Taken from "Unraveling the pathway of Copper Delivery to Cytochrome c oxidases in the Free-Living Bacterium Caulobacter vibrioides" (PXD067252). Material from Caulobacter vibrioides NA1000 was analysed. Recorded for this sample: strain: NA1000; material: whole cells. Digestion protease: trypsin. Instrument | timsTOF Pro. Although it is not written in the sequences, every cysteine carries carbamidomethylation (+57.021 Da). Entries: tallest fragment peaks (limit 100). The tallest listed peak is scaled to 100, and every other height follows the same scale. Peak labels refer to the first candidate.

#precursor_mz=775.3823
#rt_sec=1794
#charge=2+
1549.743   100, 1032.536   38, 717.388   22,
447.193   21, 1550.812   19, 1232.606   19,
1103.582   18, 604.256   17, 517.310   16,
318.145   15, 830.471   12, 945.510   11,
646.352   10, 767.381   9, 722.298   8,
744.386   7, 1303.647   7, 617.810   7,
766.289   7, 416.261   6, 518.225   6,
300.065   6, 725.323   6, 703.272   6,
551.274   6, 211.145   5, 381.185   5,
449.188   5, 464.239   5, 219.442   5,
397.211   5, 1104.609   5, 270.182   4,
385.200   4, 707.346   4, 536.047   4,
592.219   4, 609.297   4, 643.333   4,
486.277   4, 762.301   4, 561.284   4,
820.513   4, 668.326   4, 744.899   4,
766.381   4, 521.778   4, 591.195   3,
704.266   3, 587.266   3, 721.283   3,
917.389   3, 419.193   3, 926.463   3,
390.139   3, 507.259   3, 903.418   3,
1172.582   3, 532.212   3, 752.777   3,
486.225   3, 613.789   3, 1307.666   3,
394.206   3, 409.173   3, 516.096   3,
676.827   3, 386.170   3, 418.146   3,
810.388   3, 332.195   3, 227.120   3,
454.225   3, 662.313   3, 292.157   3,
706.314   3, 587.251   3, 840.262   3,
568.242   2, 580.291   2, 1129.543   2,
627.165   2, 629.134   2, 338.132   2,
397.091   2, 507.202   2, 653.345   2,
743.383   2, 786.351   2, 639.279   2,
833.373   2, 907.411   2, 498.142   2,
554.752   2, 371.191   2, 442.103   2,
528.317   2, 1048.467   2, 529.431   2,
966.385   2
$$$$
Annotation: 1549.743 precursor; 1032.536 y_9; 717.388 y_6; 447.193 b_4; 1232.606 y_11; 1103.582 y_10; 517.310 y_4; 318.145 b_3; 830.471 y_7; 945.510 y_8; 646.352 y_5; 1303.647 y_12; 416.261 y_3; 518.225 b_5; 464.239 y_8-H2O 2+; 643.333 y_12-H2O 2+; 766.381 precursor-H2O 2+; 419.193 a_4; 587.251 b_6-H2O; 743.383 precursor-CH4SO 2+; 833.373 b_8; 371.191 int(VAEA)
Proposed peptides:
1. M(+15.99)VAEASDLAETQLR	0.99
Elemental formula: C63H108N18O25S
Error: +3.0 ppm
Explained intensity: 51%
Source protein: Polar localization protein TipN (tipN, A0A0H3C899)
Location: 323-336
Measured neutral mass: 1548.750 Da